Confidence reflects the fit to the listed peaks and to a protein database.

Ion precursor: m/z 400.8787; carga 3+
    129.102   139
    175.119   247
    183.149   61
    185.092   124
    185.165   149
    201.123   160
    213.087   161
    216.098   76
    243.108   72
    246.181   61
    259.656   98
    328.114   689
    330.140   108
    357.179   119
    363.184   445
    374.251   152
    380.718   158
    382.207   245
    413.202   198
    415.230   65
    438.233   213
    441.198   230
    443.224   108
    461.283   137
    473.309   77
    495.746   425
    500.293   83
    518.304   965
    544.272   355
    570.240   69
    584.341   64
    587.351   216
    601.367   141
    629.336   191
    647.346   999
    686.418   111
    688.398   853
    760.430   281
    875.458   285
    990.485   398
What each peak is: 175.119 is y1, 374.251 is y3, 461.283 is y4, 518.304 is y5, 259.656 is y5²⁺, 647.346 is y6, 760.430 is y7, 380.718 is y7²⁺, 875.458 is y8, 438.233 is y8²⁺, 990.485 is y9, 495.746 is y9²⁺, 544.272 is y10²⁺, 363.184 is y10³⁺, 441.198 is b4, 500.293 is y5-H2O, 629.336 is y6-H2O, 183.149 is a2, 413.202 is a4, 185.092 is int. PD-CO, 213.087 is int. PD, 216.098 is int. GSA, 328.114 is int. PDD, 570.240 is int. PDDIE
Putative peptide: LPDDIEGSAKR (prob. 0.99)
PTMs: none
Chemical formula: C50H85N15O19
Calculated mass: 1199.6146 Da
Precursor error: -0.3 ppm
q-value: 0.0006
From protein: Dynein heavy chain (SS50377_11139, V6M597)
Protein's organism: Spironucleus salmonicida
Precursor neutral mass: 1199.614 Da

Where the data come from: The origin of the sample is Spironucleus salmonicida. Recorded for this sample: extract: native anti-HA co-immunoprecipitation eluate. The protease used was trypsin. Source instrument: Orbitrap Fusion Lumos.